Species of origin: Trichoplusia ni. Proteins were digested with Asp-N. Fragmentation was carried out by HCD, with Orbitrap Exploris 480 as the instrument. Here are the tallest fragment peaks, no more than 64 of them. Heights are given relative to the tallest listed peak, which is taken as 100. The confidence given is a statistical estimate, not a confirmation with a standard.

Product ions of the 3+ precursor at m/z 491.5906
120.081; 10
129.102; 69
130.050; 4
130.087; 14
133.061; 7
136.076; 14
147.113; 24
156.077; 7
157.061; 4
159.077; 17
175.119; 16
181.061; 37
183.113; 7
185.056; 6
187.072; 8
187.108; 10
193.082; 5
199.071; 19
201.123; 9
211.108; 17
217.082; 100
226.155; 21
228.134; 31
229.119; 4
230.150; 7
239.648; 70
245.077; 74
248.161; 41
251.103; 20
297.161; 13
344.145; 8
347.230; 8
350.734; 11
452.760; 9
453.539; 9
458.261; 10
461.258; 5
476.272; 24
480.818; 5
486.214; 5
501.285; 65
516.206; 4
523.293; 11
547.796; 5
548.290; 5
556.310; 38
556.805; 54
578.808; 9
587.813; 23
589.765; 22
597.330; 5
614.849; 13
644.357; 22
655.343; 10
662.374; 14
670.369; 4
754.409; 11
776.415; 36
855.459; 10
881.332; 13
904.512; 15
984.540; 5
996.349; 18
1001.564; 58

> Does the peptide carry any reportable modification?
Nope.

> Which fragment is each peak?
147.11	y1+
248.16	y2+
347.23	y3+
476.27	y4+
662.37	y6+
776.42	y7+
904.51	y8+
452.76	y8++
1001.56	y9+
501.29	y9++
614.85	y11++
245.08	b2+
344.15	b3+
129.10	y1-H2O+
130.09	y1-NH3+
230.15	y2-H2O+
458.26	y4-H2O+
644.36	y6-H2O+
984.54	y9-NH3+
556.31	y10-H2O++
556.81	y10-NH3++
670.37	y12-H2O++
217.08	a2+
183.11	int(VT-H2O)
187.11	int(SV)
201.12	int(VT)
211.11	int(EV-H2O)
226.16	int(PK)
228.13	int(VQ)
229.12	int(EV)
655.34	int(PKNSVE)

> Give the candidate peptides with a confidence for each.
DEVQPKNSVEVTK
Match probability: 99%

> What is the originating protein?
Venom dipeptidyl peptidase 4 (LOC113501552, A0A7E5WD01), residues 444 to 456.

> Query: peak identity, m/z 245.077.
m/z: 245.077 | Ion: b2+ | Description: the first 2 residues (DE), charge 1+

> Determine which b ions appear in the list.
b2 and b3.

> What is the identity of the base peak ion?
The m/z 217.082 peak is a2+, meaning the first 2 residues (DE), charge 1+, minus CO.